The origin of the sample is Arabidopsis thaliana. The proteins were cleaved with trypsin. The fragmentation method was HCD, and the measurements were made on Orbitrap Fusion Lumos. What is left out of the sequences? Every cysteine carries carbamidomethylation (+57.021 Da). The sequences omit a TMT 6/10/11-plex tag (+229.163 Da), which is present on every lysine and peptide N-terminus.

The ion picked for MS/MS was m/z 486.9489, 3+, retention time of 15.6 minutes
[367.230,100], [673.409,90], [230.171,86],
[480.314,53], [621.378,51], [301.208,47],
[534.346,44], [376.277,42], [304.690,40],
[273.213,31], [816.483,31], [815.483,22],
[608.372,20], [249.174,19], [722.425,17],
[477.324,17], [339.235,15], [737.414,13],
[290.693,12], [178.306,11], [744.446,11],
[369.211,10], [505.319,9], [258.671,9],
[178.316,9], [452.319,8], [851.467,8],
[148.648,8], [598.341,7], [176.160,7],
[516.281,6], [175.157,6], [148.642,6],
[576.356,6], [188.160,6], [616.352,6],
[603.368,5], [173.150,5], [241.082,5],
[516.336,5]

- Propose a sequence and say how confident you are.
  HIQETSGTK
Chance of being right: 0.99

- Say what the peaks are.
  376.277 y1+, 477.324 y2+, 534.346 y3+, 621.378 y4+, 722.425 y5+, 851.467 y6+, 367.230 b1+, 480.314 b2+, 608.372 b3+, 304.690 b3++, 737.414 b4+, 369.211 b4++, 516.336 y3-H2O+, 258.671 y3-H2O++, 603.368 y4-H2O+, 339.235 a1+, 452.319 a2+, 230.171 tag ion